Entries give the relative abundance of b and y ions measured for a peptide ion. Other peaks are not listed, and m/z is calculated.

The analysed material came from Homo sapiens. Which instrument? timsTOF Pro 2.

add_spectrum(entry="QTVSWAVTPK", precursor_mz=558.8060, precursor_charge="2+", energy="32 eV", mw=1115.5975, mz=[244.166, 345.213, 444.282, 515.319, 701.398, 788.430, 887.499, 988.546], RelativeIntensity=[54.74, 79.25, 54.74, 20.75, 22.64, 100.00, 18.87, 20.75], assignment=["y2", "y3", "y4", "y5", "y6", "y7", "y8", "y9"])

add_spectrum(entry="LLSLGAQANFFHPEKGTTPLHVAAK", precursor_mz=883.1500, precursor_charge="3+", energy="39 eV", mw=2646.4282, mz=[227.175, 289.187, 314.207, 427.292, 484.313, 525.314, 555.350, 561.835, 674.883, 735.451, 743.412, 827.441, 868.489, 947.502, 983.021, 994.568, 1047.050, 1082.568, 1111.079, 1167.621, 1180.131, 1211.137, 1215.650, 1251.706, 1267.679, 1348.758], RelativeIntensity=[22.41, 43.12, 87.94, 82.76, 36.21, 17.24, 18.97, 58.64, 86.23, 46.56, 18.97, 17.24, 18.97, 96.53, 44.82, 17.24, 36.21, 100.00, 44.82, 63.77, 18.97, 50.00, 41.38, 51.71, 20.69, 18.97], assignment=["b2", "y3", "b3", "b4", "b5", "y5", "b6", "y11(2+)", "y13(2+)", "y7", "y14(2+)", "b15(2+)", "b9", "y17(2+)", "y18(2+)", "y10", "y19(2+)", "y20(2+)", "y21(2+)", "y22(2+)", "b22(2+)", "y23(2+)", "b23(2+)", "y12", "y24(2+)", "y13"])

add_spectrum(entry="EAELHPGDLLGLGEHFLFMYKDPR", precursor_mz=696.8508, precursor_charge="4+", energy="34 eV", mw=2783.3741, mz=[272.172, 330.130, 443.214, 481.733, 515.294, 580.273, 608.813, 623.327, 678.357, 784.889, 855.427, 956.466, 962.458, 1054.535, 1069.550, 1103.062, 1132.563, 1216.618, 1245.647, 1353.677, 1431.711], RelativeIntensity=[65.33, 14.66, 61.33, 30.66, 33.33, 65.33, 57.32, 82.67, 45.34, 64.01, 100.00, 14.66, 13.33, 29.32, 14.66, 62.65, 60.01, 18.66, 13.33, 83.98, 32.01], assignment=["y2", "b3", "b4", "b9(2+)", "y4", "b5", "y9(2+)", "b12(2+)", "y5", "b15(2+)", "y14(2+)", "y7", "b9", "y18(2+)", "y8", "y19(2+)", "b11", "y9", "b12", "y10", "b14"])

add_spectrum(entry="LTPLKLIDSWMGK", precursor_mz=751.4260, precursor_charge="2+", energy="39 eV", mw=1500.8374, mz=[204.134, 312.192, 335.175, 553.371, 608.286, 666.455, 723.313, 779.539, 836.397, 949.481, 981.598, 1077.576, 1167.677, 1190.660, 1287.713], RelativeIntensity=[81.69, 37.79, 45.12, 30.49, 69.53, 53.66, 25.61, 68.31, 100.00, 46.34, 12.19, 40.23, 15.86, 26.83, 31.71], assignment=["y2", "b3", "y3", "b5", "y5", "b6", "y6", "b7", "y7", "y8", "b9", "y9", "b10", "y10", "y11"])

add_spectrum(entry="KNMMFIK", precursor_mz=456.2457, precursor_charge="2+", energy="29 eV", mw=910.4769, mz=[243.145, 260.197, 407.265, 505.226, 538.306, 652.295, 669.346, 765.379, 783.389], RelativeIntensity=[10.99, 29.66, 100.00, 53.86, 28.56, 39.55, 25.27, 12.08, 41.75], assignment=["b2", "y2", "y3", "b4", "y4", "b5", "y5", "b6", "y6"])

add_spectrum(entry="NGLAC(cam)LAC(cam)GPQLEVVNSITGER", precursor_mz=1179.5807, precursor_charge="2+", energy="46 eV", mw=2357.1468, mz=[361.183, 462.231, 516.224, 629.308, 662.347, 700.345, 776.390, 860.375, 875.458, 917.397, 974.527, 1103.569, 1142.508, 1255.592, 1384.635, 1441.765, 1483.703, 1582.772, 1658.817], RelativeIntensity=[15.62, 100.00, 17.19, 37.50, 54.69, 20.31, 21.88, 17.19, 39.06, 15.62, 39.06, 35.94, 15.62, 17.19, 65.62, 15.62, 76.56, 32.81, 17.19], assignment=["y3", "y4", "b5", "b6", "y6", "b7", "y7", "b8", "y8", "b9", "y9", "y10", "b11", "b12", "b13", "y13", "b14", "b15", "y15"])

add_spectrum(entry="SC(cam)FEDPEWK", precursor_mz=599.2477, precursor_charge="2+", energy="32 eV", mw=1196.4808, mz=[248.070, 333.192, 395.138, 462.235, 524.181, 559.287, 674.314, 803.357, 865.303, 950.425, 1110.456], RelativeIntensity=[52.88, 93.12, 11.49, 75.88, 43.68, 100.00, 28.74, 24.13, 12.65, 89.65, 32.18], assignment=["b2", "y2", "b3", "y3", "b4", "y4", "y5", "y6", "b7", "y7", "y8"])

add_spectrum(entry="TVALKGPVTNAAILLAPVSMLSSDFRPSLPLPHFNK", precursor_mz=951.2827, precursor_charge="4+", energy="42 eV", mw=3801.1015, mz=[272.160, 383.745, 385.245, 408.224, 491.290, 513.340, 526.798, 526.809, 545.283, 562.327, 575.324, 618.869, 642.336, 667.414, 675.411, 726.909, 731.953, 766.482, 827.939, 852.473, 867.530, 871.455, 965.557, 981.573, 993.517, 1037.033, 1052.610, 1123.647, 1135.094, 1149.641, 1170.612, 1227.154, 1236.731, 1283.696, 1340.238, 1349.815, 1533.936, 1580.894], RelativeIntensity=[29.64, 37.04, 25.00, 20.37, 75.00, 36.11, 39.82, 82.42, 49.07, 98.14, 66.65, 91.65, 61.13, 20.37, 75.93, 18.52, 9.26, 9.26, 10.19, 35.18, 10.19, 24.07, 44.43, 64.79, 35.18, 21.30, 11.11, 25.00, 100.00, 37.96, 70.36, 42.60, 9.26, 26.86, 53.71, 20.37, 10.19, 12.96], assignment=["b3", "b8(2+)", "b4", "y3", "b10(2+)", "b5", "y9(2+)", "b11(2+)", "y4", "b12(2+)", "y10(2+)", "b13(2+)", "y5", "b7", "b14(2+)", "y12(2+)", "b15(2+)", "b8", "y14(2+)", "y7", "b9", "y15(2+)", "y8", "b10", "y17(2+)", "y18(2+)", "b11", "b12", "y20(2+)", "y10", "y21(2+)", "y22(2+)", "b13", "y23(2+)", "y24(2+)", "b14", "b16", "b31(2+)"])

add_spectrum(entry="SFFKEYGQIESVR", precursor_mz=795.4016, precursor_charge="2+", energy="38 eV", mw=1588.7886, mz=[639.314, 731.405, 788.426, 802.377, 951.489, 1080.532, 1208.627, 1415.684], RelativeIntensity=[41.94, 17.74, 64.50, 53.22, 100.00, 58.06, 17.74, 17.74], assignment=["b5", "y6", "y7", "b6", "y8", "y9", "y10", "b12"])

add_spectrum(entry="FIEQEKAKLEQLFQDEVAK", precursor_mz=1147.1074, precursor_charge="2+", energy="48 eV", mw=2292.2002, mz=[446.261, 561.288, 647.304, 689.346, 949.499, 1319.684, 1457.800], RelativeIntensity=[85.40, 100.00, 20.84, 43.75, 20.84, 25.00, 20.84], assignment=["y4", "y5", "b5", "y6", "y8", "y11", "b12"])

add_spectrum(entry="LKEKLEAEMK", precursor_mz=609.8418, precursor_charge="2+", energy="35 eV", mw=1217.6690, mz=[242.186, 278.153, 371.229, 478.233, 499.324, 607.276, 720.360, 741.451, 848.455, 941.530, 977.497, 1072.571], RelativeIntensity=[100.00, 95.46, 57.57, 86.38, 18.18, 53.03, 96.97, 81.84, 15.15, 16.66, 16.66, 15.15], assignment=["b2", "y2", "b3", "y4", "b4", "y5", "y6", "b6", "y7", "b8", "y8", "b9"])

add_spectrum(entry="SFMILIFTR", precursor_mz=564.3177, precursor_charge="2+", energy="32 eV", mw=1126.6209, mz=[276.167, 366.148, 423.235, 479.232, 536.319, 592.316, 649.403, 762.487, 893.528], RelativeIntensity=[20.17, 18.54, 100.00, 19.36, 28.22, 28.22, 83.06, 38.72, 27.42], assignment=["y2", "b3", "y3", "b4", "y4", "b5", "y5", "y6", "y7"])

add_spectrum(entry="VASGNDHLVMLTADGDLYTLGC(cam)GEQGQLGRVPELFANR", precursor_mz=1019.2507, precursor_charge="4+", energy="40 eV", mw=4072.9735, mz=[423.727, 507.267, 569.290, 579.823, 619.814, 655.332, 712.846, 728.905, 741.356, 749.394, 798.870, 846.447, 855.412, 885.966, 893.448, 936.943, 965.981, 987.467, 994.492, 1024.488, 1044.009, 1051.034, 1072.520, 1101.558, 1101.616, 1137.572, 1152.535, 1183.089, 1239.632, 1297.145, 1325.656, 1424.684, 1469.212, 1596.732], RelativeIntensity=[15.19, 59.47, 16.46, 63.28, 59.47, 46.83, 68.36, 51.90, 84.81, 13.93, 50.63, 53.17, 62.01, 74.71, 15.19, 12.66, 13.93, 70.90, 100.00, 68.36, 36.72, 75.93, 15.19, 37.96, 51.90, 67.09, 75.93, 58.25, 78.47, 54.44, 36.72, 12.66, 30.37, 37.96], assignment=["y7(2+)", "y4", "b11(2+)", "y10(2+)", "b12(2+)", "b13(2+)", "b14(2+)", "y13(2+)", "b15(2+)", "y6", "b16(2+)", "y7", "b17(2+)", "y16(2+)", "b9", "b18(2+)", "y17(2+)", "b19(2+)", "y18(2+)", "b10", "b20(2+)", "y19(2+)", "b21(2+)", "y20(2+)", "y9", "b11", "b22(2+)", "y21(2+)", "y22(2+)", "y23(2+)", "y24(2+)", "b14", "y27(2+)", "b16"])

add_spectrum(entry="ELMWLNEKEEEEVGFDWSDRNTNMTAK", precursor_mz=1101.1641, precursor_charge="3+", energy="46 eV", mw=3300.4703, mz=[374.174, 450.238, 468.240, 560.254, 673.338, 871.402, 1044.518, 1129.487, 1315.077, 1492.147], RelativeIntensity=[29.64, 61.72, 12.35, 38.28, 51.86, 100.00, 51.86, 27.15, 44.43, 14.82], assignment=["b3", "y4", "y8(2+)", "b4", "b5", "y15(2+)", "b8", "y19(2+)", "y22(2+)", "b24(2+)"])